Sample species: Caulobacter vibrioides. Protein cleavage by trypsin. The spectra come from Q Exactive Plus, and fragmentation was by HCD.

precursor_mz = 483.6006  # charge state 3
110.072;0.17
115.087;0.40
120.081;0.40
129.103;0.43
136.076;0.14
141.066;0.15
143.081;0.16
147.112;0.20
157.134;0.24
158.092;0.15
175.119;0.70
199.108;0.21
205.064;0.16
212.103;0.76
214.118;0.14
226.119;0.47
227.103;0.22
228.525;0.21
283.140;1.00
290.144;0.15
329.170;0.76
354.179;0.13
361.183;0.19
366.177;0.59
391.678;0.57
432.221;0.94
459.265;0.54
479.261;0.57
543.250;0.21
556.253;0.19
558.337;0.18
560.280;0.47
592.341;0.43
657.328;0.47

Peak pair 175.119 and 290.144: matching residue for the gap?
Measured gap 115.025 versus residue mass 115.027: a match to aspartate (D).

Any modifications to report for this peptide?
No modifications to list.

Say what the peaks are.
175.12: y1 +R, 290.14: y2 +D, 361.18: y3 +A, 432.22: y4 +A, 560.28: y5 +Q, 657.33: y6 +P, 329.17: y6++, 366.18: b3 +IDH, 479.26: b4 +L, 592.34: b5 +L, 158.09: y1-NH3, 543.25: y5-NH3, 115.09: int(AA-CO), 143.08: int(AA), 226.12: int(PQ), 110.07: imm H

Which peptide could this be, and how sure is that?
IDHLLLSPQAADR - secure

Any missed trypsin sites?
No, none.

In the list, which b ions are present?
b3, b4 and b5.

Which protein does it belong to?
Exodeoxyribonuclease III (CCNA_02090, A0A0H3C856), residues 222 to 234.

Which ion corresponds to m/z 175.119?
Assignment for m/z 175.119: y1, i.e. the last residue (R), charge 1+.